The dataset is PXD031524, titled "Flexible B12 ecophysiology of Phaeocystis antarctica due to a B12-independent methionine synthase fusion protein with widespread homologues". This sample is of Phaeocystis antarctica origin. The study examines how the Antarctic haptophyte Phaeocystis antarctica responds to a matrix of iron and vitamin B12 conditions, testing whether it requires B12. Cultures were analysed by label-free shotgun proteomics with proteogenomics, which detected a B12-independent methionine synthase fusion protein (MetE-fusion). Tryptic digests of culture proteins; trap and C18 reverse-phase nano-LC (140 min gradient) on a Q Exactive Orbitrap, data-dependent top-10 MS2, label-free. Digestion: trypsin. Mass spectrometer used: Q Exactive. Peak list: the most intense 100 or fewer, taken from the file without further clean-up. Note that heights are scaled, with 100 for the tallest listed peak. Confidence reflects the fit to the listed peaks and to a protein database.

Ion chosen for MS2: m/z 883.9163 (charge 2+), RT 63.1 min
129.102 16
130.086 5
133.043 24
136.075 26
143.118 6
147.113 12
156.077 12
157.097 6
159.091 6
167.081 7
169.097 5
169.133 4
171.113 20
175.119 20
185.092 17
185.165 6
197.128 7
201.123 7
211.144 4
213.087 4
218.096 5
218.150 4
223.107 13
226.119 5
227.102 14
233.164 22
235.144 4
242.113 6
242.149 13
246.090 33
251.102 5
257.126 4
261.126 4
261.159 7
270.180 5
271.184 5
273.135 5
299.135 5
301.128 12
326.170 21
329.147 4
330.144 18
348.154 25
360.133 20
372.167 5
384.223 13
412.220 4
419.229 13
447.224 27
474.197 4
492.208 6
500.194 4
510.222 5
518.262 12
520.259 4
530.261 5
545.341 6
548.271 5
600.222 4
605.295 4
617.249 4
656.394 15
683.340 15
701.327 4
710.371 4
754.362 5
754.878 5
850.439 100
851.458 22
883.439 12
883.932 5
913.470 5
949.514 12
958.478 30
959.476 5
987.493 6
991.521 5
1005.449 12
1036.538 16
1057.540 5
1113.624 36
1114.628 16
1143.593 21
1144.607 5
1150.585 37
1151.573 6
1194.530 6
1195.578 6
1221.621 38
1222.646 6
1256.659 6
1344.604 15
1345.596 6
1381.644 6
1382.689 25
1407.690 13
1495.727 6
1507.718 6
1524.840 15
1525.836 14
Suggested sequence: NMNWANSVPTYQVSR
Probability correct: 0.99
Theoretical neutral mass: 1765.8206 Da
Bonds covered: 8 of 14
From protein: 2-oxoacid dehydrogenase acyltransferase catalytic domain-containing protein (PANT1444_LOCUS6240, A0A7S0ECH2)
Protein positions: 43-57
Measured neutral mass: 1765.818 Da
Identified fragments: 136.08 imm(Y), 159.09 imm(W), 175.12 y1, 218.10 a2, 246.09 b2, 360.13 b3, 372.17 int. NWA, 600.22 b5-NH3, 617.25 b5, 850.44 y7, 949.51 y8, 1036.54 y9, 1150.59 y10, 1221.62 y11, 1407.69 y12